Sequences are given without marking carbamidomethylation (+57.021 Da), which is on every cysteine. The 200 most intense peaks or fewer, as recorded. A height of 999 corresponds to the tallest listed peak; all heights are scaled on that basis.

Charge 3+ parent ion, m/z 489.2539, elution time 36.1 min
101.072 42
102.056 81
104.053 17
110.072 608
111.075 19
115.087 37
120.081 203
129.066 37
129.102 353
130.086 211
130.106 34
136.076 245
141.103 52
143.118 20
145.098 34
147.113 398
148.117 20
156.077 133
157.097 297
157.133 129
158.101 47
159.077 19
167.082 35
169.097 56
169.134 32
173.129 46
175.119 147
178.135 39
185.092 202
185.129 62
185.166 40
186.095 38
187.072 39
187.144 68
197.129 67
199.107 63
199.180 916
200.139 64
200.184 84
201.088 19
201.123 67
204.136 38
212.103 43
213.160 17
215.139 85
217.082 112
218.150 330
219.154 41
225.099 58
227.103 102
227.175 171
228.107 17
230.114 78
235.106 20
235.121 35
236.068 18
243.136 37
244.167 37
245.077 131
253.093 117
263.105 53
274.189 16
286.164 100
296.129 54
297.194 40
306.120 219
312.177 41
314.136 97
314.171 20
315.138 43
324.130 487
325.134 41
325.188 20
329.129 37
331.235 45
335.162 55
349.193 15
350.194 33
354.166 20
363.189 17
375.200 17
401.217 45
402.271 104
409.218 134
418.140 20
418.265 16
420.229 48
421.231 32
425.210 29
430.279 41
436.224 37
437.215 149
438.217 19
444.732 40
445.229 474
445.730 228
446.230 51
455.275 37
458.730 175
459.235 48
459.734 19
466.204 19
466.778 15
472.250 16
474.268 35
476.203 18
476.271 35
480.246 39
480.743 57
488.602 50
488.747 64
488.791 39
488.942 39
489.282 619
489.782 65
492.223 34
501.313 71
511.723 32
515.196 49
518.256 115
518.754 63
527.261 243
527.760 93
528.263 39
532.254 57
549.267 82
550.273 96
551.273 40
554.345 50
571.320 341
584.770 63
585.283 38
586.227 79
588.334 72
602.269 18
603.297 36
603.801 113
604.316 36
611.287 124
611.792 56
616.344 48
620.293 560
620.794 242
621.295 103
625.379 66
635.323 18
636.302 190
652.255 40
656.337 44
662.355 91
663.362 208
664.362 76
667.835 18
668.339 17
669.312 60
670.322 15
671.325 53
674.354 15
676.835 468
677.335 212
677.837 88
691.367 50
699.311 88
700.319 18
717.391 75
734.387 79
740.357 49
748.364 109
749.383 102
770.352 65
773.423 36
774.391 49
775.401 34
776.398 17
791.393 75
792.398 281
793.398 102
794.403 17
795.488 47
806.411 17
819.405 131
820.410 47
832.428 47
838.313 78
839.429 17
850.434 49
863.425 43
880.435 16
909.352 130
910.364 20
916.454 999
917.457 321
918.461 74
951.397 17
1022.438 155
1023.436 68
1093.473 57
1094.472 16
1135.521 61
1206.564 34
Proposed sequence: LLADHPACGEALAK
P(correct): 99%
PTMs: only the fixed ones
Mass error: +0.3 ppm
Share of listed intensity explained: 49%
Cleavages seen: 12 of 13
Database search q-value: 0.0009
Measured neutral mass: 1464.740 Da
Stretches of unproven order: G9-E10
Peak annotations: 147.113 = y1 | 218.150 = y2 | 331.235 = y3 | 402.271 = y4 | 588.334 = y6 | 748.364 = y7 | 819.405 = y8 | 916.454 = y9 | 458.730 = y9(2+) | 527.261 = y10(2+) | 584.770 = y11(2+) | 620.293 = y12(2+) | 676.835 = y13(2+) | 227.175 = b2 | 1135.521 = b11 | 129.102 = y1-H2O | 130.086 = y1-NH3 | 200.139 = y2-H2O | 201.123 = y2-NH3 | 518.256 = y10-H2O(2+) | 611.287 = y12-H2O(2+) | 667.835 = y13-H2O(2+) | 199.180 = a2 | 141.103 = int PA-CO | 157.133 = int LA-CO | 159.077 = int AD-CO | 169.097 = int PA | 185.129 = int LA | 187.072 = int AD | 201.088 = int EA | 225.099 = int DH-CO | 253.093 = int DH | 314.171 = int EAL | 324.130 = int ADH | 329.129 = int PAC | 418.140 = int ACGE | 437.215 = int LADH | 586.227 = int PACGEA | 102.056 = immonium E | 110.072 = immonium H | 111.075 = immonium H M+1 | 130.106 = y1-H2O M+1 | 148.117 = y1 M+1 | 200.184 = a2 M+1 | 219.154 = y2 M+1 | 325.134 = int ADH M+1 | 438.217 = int LADH M+1 | 459.235 = y9(2+) M+1 | 459.734 = y9(2+) M+2 | 518.754 = y10-H2O(2+) M+1 | 527.760 = y10(2+) M+1 | 528.263 = y10(2+) M+2 | 611.792 = y12-H2O(2+) M+1 | 620.794 = y12(2+) M+1 | 621.295 = y12(2+) M+2 | 668.339 = y13-H2O(2+) M+1 | 677.335 = y13(2+) M+1 | 677.837 = y13(2+) M+2 | 820.410 = y8 M+1 | 917.457 = y9 M+1 | 918.461 = y9 M+2

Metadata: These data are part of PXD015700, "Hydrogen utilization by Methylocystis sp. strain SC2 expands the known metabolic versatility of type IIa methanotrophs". The sample is from Methylocystis hydrogenophila. Sample details: strain: SC2; material: cells. The protease here was trypsin. Instrument of acquisition: Q Exactive.